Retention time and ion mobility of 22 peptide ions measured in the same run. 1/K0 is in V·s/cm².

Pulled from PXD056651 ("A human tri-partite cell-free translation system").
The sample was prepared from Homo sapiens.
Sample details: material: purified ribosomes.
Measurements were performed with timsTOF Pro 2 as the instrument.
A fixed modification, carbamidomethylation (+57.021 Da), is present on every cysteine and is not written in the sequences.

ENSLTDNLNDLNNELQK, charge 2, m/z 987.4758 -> 1/K0 1.143, RT 73.4 min
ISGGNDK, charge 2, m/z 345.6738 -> 1/K0 0.676, RT 1.1 min
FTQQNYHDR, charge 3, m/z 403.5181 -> 1/K0 0.707, RT 10.2 min
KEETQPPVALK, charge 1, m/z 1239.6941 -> 1/K0 1.541, RT 27.7 min
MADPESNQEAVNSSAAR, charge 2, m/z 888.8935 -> 1/K0 1.038, RT 25.4 min
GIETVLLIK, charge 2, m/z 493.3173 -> 1/K0 0.833, RT 79.1 min
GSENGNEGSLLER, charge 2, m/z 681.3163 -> 1/K0 0.944, RT 31.1 min
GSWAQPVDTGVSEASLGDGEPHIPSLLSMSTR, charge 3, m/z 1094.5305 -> 1/K0 1.066, RT 97.3 min
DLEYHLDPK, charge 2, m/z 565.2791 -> 1/K0 0.883, RT 42.0 min
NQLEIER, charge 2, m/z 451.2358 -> 1/K0 0.796, RT 26.8 min
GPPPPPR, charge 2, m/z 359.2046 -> 1/K0 0.672, RT 12.2 min
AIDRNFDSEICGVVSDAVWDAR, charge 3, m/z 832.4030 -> 1/K0 0.965, RT 91.5 min
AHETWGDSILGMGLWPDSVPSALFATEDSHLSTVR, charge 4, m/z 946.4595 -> 1/K0 1.139, RT 104.3 min
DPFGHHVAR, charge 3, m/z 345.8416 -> 1/K0 0.680, RT 14.6 min
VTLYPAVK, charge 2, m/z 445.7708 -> 1/K0 0.819, RT 48.7 min
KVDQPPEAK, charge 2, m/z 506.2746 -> 1/K0 0.789, RT 9.3 min
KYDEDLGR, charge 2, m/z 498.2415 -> 1/K0 0.849, RT 14.7 min
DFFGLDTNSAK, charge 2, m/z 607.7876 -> 1/K0 0.929, RT 73.1 min
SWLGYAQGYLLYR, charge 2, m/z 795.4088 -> 1/K0 1.058, RT 95.6 min
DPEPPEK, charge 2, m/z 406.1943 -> 1/K0 0.772, RT 12.4 min
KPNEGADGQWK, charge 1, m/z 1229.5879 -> 1/K0 1.531, RT 11.5 min
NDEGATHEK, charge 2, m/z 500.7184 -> 1/K0 0.788, RT 0.3 min